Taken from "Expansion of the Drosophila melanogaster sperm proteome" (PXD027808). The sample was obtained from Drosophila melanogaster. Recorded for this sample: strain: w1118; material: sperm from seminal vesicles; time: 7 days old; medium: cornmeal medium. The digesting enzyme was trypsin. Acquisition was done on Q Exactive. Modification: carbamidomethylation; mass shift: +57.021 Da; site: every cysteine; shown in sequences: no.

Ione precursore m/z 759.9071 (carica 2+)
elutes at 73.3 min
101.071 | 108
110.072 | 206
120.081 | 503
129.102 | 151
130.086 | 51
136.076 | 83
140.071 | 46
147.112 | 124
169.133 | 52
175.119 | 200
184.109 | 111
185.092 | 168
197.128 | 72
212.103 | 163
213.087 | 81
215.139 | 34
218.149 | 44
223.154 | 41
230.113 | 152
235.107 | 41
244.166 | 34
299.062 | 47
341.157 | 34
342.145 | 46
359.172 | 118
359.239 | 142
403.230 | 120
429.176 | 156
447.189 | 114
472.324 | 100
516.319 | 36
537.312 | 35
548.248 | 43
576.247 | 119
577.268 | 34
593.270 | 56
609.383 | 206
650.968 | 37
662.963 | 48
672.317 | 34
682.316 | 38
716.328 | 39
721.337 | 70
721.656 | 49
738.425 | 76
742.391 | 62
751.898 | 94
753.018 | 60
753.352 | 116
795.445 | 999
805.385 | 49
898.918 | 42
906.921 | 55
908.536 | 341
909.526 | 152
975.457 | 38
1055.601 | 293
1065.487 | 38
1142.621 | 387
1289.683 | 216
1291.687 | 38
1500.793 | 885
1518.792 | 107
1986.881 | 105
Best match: QTFSFLGEHIALR (very high)
Mods: none
Mass error: +0.4 ppm
Bonds covered: 10 of 12
Protein's organism: Drosophila melanogaster
Ions assigned:
- a1, 101.071
- imm H, 110.072
- imm F, 120.081
- y1, 175.119
- b2-18, 212.103
- b2-17, 213.087
- b2, 230.113
- int(FS), 235.107
- b3-18, 359.172
- y3, 359.239
- b4-17, 447.189
- y4, 472.324
- b5-18, 593.270
- y5, 609.383
- y6, 738.425
- y7, 795.445
- y8, 908.536
- y9, 1055.601
- y10, 1142.621